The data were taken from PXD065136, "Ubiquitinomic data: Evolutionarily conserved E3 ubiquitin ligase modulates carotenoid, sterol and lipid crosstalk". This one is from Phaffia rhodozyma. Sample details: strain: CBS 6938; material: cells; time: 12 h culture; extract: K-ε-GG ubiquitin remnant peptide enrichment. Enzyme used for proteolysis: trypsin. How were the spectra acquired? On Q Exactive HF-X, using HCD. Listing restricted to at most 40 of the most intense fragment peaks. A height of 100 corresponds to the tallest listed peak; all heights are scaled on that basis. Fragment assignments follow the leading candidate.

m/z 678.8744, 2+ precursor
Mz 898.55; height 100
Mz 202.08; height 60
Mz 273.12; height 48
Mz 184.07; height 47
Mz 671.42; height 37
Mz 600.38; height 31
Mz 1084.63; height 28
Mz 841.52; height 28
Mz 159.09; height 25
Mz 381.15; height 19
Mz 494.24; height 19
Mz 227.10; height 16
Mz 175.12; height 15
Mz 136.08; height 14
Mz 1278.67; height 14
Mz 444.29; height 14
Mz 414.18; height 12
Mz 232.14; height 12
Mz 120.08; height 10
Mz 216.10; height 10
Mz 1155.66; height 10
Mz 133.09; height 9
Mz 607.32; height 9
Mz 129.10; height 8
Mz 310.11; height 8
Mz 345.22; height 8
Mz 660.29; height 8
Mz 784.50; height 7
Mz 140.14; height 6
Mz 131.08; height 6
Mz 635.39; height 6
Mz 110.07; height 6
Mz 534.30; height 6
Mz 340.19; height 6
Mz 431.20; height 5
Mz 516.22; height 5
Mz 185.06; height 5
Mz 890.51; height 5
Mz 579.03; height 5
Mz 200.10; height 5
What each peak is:
175.12 y(1)
232.14 y(2)
345.22 y(3)
444.29 y(4)
600.38 y(6)
671.42 y(7)
784.50 y(8)
841.52 y(9)
898.55 y(10)
1084.63 y(11)
1155.66 y(12)
202.08 b(2)
273.12 b(3)
516.22 b(5)
534.30 y(11)-NH3++
184.07 b(2)-H2O
185.06 b(2)-NH3
159.09 imm(W)
Candidate sequences:
1. SNAWGGLAGVVLGR - 99%
Molecular formula: C60H97N19O17; Theoretical neutral mass: 1355.7310 Da; Mass error: +2.4 ppm; Intensity explained: 70%; Bonds covered: 11 of 13; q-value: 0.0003; Protein: ER to golgi transport protein/RAD50-interacting protein 1 (A0A0F7SSE0); Protein positions: 390-403; Species: Phaffia rhodozyma; Measured neutral mass: 1355.734 Da